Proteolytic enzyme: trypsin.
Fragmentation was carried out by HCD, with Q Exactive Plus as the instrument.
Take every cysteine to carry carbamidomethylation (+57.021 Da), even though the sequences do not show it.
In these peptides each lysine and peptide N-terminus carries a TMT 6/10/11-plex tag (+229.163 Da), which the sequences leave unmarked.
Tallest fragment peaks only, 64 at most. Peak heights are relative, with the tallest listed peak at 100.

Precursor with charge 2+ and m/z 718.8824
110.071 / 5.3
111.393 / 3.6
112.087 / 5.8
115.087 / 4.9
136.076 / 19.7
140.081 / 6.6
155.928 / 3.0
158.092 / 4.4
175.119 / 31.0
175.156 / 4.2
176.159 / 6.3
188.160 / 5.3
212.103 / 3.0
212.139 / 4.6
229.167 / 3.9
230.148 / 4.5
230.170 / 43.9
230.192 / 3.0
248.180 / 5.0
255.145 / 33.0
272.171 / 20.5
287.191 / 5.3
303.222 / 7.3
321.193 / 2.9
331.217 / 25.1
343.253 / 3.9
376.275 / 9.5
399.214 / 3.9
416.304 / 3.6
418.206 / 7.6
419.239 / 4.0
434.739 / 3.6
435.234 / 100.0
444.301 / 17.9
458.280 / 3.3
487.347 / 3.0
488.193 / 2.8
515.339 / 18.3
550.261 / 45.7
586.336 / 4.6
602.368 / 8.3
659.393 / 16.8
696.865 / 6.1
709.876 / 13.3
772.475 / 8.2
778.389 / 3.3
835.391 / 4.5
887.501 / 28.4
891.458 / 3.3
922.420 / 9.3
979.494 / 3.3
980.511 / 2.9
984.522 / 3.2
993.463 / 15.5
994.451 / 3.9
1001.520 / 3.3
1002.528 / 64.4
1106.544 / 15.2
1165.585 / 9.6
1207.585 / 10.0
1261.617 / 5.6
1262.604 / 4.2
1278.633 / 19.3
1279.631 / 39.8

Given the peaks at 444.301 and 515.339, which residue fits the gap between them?
A residue mass of 71.037, that of alanine (A), matches the observed gap of 71.038.

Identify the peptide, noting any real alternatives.
TLASGLDDYPR (99%)

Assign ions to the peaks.
112.087 is Imm-R-NH3, 136.076 is Imm-Y, 158.092 is y1-NH3, 175.119 is y1, 230.170 is tag ion, 255.145 is y2-NH3, 272.171 is y2, 303.222 is a1, 331.217 is b1, 416.304 is a2, 435.234 is y3, 444.301 is b2, 487.347 is a3, 515.339 is b3, 550.261 is y4, 602.368 is b4, 659.393 is b5, 709.876 is p-H2O++, 772.475 is b6, 835.391 is y7, 887.501 is b7, 922.420 is y8, 984.522 is b8-H2O, 993.463 is y9, 1002.528 is b8, 1106.544 is y10, 1165.585 is b9

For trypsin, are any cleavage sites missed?
No missed cleavages.

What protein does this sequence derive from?
Mannosyl-oligosaccharide glucosidase (MOGS, A0A8V0XKB2), residues 553 to 563.

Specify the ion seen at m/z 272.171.
It is y2 at m/z 272.171: the last 2 residues (PR), charge 1+.

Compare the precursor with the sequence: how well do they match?
Since the calculated m/z is 718.8828, the error works out to -0.5 ppm.